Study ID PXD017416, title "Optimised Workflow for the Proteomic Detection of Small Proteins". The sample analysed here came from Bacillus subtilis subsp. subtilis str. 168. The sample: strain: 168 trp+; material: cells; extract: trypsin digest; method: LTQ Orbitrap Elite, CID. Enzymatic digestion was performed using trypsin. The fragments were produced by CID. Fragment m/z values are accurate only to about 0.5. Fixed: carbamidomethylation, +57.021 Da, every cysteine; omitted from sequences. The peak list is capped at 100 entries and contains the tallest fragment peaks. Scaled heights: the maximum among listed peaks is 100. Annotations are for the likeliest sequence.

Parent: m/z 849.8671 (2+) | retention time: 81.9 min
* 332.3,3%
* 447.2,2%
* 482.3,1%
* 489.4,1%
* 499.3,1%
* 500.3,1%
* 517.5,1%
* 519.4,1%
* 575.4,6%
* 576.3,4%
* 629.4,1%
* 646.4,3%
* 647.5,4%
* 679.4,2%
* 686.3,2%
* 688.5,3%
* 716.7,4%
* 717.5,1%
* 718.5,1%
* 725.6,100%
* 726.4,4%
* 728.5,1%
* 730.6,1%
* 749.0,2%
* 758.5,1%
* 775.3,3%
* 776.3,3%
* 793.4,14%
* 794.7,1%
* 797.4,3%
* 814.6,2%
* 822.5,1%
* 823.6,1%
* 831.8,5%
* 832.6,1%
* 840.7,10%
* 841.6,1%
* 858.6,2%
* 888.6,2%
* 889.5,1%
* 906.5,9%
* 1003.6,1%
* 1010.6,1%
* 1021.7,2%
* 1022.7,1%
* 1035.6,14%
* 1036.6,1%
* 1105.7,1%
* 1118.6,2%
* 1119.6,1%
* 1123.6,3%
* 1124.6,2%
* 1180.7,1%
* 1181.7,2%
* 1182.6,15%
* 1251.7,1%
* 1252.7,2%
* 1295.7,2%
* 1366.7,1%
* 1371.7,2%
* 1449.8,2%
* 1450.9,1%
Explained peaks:
y5 679.4
y8 +EIN 1035.6
y9 +F 1182.6
y10 +L 1295.7
y13-18^2 797.4
b6-18 646.4
b6-17 647.5
y6 or b7 793.4
y7 or b8 906.5
prec-18^2 840.7
y8 isotope 1036.6
Candidates:
* SN(+0.98)SNLFEINCNEEK, moderate
* SNSN(+0.98)LFEINCNEEK, very low
These differ only in where the modification sits.
Measured neutral mass: 1697.720 Da